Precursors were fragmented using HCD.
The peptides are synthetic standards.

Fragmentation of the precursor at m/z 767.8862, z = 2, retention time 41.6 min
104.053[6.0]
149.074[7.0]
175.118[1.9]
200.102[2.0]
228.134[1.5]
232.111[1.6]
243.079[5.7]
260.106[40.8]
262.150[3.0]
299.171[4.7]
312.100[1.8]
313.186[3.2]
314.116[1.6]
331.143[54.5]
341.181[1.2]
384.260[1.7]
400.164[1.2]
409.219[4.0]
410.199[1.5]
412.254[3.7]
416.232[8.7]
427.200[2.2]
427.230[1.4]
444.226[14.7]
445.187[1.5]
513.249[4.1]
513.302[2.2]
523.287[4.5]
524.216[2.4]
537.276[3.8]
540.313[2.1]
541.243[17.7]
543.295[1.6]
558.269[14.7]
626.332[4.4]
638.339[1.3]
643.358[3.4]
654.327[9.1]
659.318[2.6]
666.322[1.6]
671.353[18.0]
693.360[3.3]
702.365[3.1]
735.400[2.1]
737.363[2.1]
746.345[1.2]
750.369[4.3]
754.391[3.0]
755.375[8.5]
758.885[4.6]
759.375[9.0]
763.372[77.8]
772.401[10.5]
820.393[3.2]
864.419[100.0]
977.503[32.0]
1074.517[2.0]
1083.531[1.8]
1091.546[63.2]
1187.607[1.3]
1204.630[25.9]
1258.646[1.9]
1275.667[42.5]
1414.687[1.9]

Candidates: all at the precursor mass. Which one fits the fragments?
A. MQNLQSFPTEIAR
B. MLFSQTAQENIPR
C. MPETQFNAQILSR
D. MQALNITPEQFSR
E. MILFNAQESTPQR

MQALNITPEQFSR, labeled D. Matching b and y ions: 5 for A, 2 for B, 3 for C, 19 for D and 2 for E.

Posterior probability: 99%
Annotated peaks: 864.419 -> y7 | 763.372 -> y6 | 1091.546 -> y9 | 331.143 -> b3 | 1275.667 -> y11 | 260.106 -> b2 | 977.503 -> y8 | 1204.630 -> y10 | 671.353 -> b6 | 541.243 -> b5-NH3 | 444.226 -> b4 | 558.269 -> b5 | 772.401 -> b7 | 654.327 -> b6-NH3 | 759.375 -> parent-NH3²⁺ | 416.232 -> a4 | 755.375 -> b7-NH3 | 104.053 -> immonium M | 243.079 -> b2-NH3 | 299.171 -> int ALN | 758.885 -> parent-H2O²⁺ | 409.219 -> y3 | 537.276 -> y4 | 412.254 -> int ALNI | 643.358 -> a6 | 693.360 -> y12-H2O²⁺ | 313.186 -> int QAL | 702.365 -> y12²⁺ | 262.150 -> y2 | 754.391 -> b7-H2O | 427.200 -> b4-NH3 | 200.102 -> int QA | 1074.517 -> y9-NH3 | 1258.646 -> y11-NH3 | 175.118 -> y1 | 666.322 -> y5 | 314.116 -> b3-NH3 | 232.111 -> a2 | 228.134 -> int LN | 427.230 -> int QALN | 1187.607 -> y10-NH3 | 638.339 -> y11²⁺ | 746.345 -> y6-NH3